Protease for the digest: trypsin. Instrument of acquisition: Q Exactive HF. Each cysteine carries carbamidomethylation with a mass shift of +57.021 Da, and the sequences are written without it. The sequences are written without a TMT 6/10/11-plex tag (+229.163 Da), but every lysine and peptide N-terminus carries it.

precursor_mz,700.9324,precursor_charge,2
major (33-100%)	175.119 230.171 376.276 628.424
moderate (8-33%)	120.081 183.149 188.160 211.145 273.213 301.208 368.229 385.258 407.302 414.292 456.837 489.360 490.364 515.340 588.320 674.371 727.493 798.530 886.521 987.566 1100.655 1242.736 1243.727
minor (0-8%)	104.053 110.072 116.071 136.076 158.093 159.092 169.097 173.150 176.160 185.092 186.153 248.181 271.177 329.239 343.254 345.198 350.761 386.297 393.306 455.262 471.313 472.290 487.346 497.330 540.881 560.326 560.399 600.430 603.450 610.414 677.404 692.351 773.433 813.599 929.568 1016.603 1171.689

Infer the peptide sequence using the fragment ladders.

In neutral form, the 2+ precursor at m/z 700.9324 has a mass of 1399.850 Da.

y series from the C-terminal end, starting value H2O + H+ (19.018):
y1 175.119: +156.101 = R
y3 385.258: +210.139 = a gap that may be L/I + P (this step gives no order)
y4 472.290: +87.032 = S
y6 674.371: +202.081 = a gap that may be A + M, or T + T (this step gives no order)
y7 773.433: +99.062 = V
y8 886.521: +113.088 = L/I
y9 987.566: +101.045 = T
y10 1100.655: +113.089 = L/I
Taking the last y ion from MH+ leaves 300.20 = A with the terminal +229.16

b-ion ladder, read starting at the N-terminus, from a single proton (1.007):
b1 301.208: +300.201 = A with the terminal +229.16
b2 414.292: +113.084 = L/I
b3 515.340: +101.048 = T
b4 628.424: +113.084 = L/I
b5 727.493: +99.069 = V
b6 798.530: +71.037 = A
b7 929.568: +131.038 = M
b8 1016.603: +87.035 = S
(MH+ - H2O) less the final b ion: 366.24 = a stretch that the mass alone does not identify

Together the steps give ALTLVAMS<gap 210.139>R, with each open stretch written as its mass. L = Leu or Ile.

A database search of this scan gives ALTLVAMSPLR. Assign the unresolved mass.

210.139 = PL (calculated 210.137)
Whole peptide: calculated 1399.842 Da, measured 1399.850.

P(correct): 0.99
Assigned peaks: 230.171: intact tag | 628.424: b4 | 175.119: y1 | 301.208: b1 | 798.530: b6 | 727.493: b5 | 368.229: y3-NH3 | 273.213: a1 | 515.340: b3 | 183.149: int. PL-CO | 414.292: b2 | 211.145: int. PL | 1100.655: y10 | 987.566: y9 | 385.258: y3 | 886.521: y8 | 674.371: y6 | 773.433: y7 | 158.093: y1-NH3 | 386.297: a2 | 455.262: y4-NH3 | 610.414: b4-H2O | 104.053: imm(M) | 271.177: y2-NH3 | 600.430: a4 | 497.330: b3-H2O | 472.290: y4 | 929.568: b7 | 185.092: int. SP | 1016.603: b8 | 487.346: a3